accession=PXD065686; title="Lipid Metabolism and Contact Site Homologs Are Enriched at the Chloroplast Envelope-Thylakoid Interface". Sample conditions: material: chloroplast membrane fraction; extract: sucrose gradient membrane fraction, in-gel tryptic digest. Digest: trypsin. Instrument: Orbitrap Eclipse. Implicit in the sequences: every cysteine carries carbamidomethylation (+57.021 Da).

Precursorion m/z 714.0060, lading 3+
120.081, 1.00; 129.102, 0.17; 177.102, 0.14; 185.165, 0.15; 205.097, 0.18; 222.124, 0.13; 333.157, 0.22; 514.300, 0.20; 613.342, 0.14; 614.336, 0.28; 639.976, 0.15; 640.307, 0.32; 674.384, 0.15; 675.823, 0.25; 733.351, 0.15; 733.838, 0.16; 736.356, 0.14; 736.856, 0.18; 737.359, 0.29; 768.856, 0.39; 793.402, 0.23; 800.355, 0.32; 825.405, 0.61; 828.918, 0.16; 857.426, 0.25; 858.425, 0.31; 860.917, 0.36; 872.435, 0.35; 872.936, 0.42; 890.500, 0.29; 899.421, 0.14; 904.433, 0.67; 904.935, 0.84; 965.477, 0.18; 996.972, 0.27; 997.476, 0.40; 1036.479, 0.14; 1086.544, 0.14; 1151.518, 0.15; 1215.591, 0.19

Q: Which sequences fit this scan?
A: FGQSALADAKDHVFEM[Oxidation]TEK
Posterior probability: 99%

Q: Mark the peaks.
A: Imm-F (120.081), y16++ isotope (904.935), y16++ (904.433), y14++ (825.405), y16-CH4SO++ isotope (872.936), y18++ isotope (997.476), y13++ (768.856), y15++ (860.917), y16-CH4SO++ (872.435), y6 (800.355), y10++ (640.307), y13-CH4SO++ isotope (737.359), y18++ (996.972), y11++ (675.823), y14-CH4SO++ (793.402), b3 (333.157), b2 (205.097), y13-CH4SO++ (736.856), y1-H2O (129.102), y15-CH4SO++ (828.918), a2 (177.102), y8 (1036.479), y6-CH4SO (736.356), y7 (899.421)

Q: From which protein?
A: Protein NLRC3 (KIW84_023345, A0A9D4YDX6, Pisum sativum), residues 585 to 603.

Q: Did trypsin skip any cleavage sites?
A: It contains 1, located after K10.

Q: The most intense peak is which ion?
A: mz=120.081; ion=Imm-F; description=the immonium ion of phenylalanine

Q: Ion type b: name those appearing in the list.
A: b2 and b3.